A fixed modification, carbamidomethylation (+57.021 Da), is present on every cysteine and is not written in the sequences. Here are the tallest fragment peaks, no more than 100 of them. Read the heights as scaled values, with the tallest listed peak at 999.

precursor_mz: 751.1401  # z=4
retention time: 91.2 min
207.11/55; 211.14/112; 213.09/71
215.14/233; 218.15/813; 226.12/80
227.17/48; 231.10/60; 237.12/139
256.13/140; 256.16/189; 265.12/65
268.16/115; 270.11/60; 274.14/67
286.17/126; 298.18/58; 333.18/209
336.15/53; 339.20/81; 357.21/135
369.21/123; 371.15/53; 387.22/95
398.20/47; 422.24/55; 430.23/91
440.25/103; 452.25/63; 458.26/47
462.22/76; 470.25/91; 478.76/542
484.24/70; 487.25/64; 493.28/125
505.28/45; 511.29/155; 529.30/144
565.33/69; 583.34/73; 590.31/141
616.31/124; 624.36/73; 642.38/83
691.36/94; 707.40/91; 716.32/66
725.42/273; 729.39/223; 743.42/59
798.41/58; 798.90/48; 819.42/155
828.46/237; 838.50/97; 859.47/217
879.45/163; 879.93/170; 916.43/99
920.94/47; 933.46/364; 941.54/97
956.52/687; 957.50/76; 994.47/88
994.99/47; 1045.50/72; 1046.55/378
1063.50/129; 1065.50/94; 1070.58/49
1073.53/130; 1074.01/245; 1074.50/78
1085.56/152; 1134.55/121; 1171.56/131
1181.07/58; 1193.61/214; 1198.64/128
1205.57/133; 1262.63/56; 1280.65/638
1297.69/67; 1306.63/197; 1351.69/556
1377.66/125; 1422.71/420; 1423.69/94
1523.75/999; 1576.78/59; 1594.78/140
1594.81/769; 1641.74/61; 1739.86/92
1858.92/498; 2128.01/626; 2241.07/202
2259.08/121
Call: AALTTALTLGTETYATAASFLNTQKEN[+0.9840]AK [99%]
PTMs: deamidation on N27
Bonds covered: 23 of 28
Order not shown by the fragments: A1-L3, G10-T11, T23-Q24, A28-K29
Marked peaks:
- 218.15: y2
- 333.18: y3
- 462.22: y4
- 590.31: y5
- 819.42: y7
- 933.46: y8
- 1046.55: y9
- 1193.61: y10
- 1280.65: y11
- 1351.69: y12
- 1422.71: y13
- 1523.75: y14
- 1594.81: y15
- 879.45: y16^2+
- 1858.92: y17
- 994.47: y18^2+
- 1073.53: y20^2+
- 2259.08: y21
- 256.16: b3
- 357.21: b4
- 458.26: b5
- 529.30: b6
- 642.38: b7
- 743.42: b8
- 916.43: y8-NH3
- 1262.63: y11-H2O
- 1576.78: y15-H2O
- 1739.86: y16-H2O
- 2128.01: y20-H2O
- 2241.07: y21-H2O
- 1171.56: y22-H2O^2+
- 339.20: b4-H2O
- 440.25: b5-H2O
- 511.29: b6-H2O
- 624.36: b7-H2O
- 725.42: b8-H2O
- 838.50: b9-H2O
- 213.09: int(TE-H2O)
- 215.14: int(LT)
- 231.10: int(TE)
- 237.12: int(TY-CO)
- 256.13: int(TTA-H2O)
- 265.12: int(TY)
- 268.16: int(ALT-H2O)
- 274.14: int(TTA)
- 286.17: int(ALT)
- 336.15: int(TYA)
- 387.22: int(ALTT)
- 487.25: int(TQKE)

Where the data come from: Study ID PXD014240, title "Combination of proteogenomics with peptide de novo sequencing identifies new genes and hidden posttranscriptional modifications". organism=Sordaria macrospora. Recorded for this sample: strain: R19027 (wild type); genotype: wild type; genome: PRJNA391581; material: mycelium; time: 7 days; medium: BMM liquid medium; method: trypsin digestion, pH 8. Protein digestion was performed with trypsin.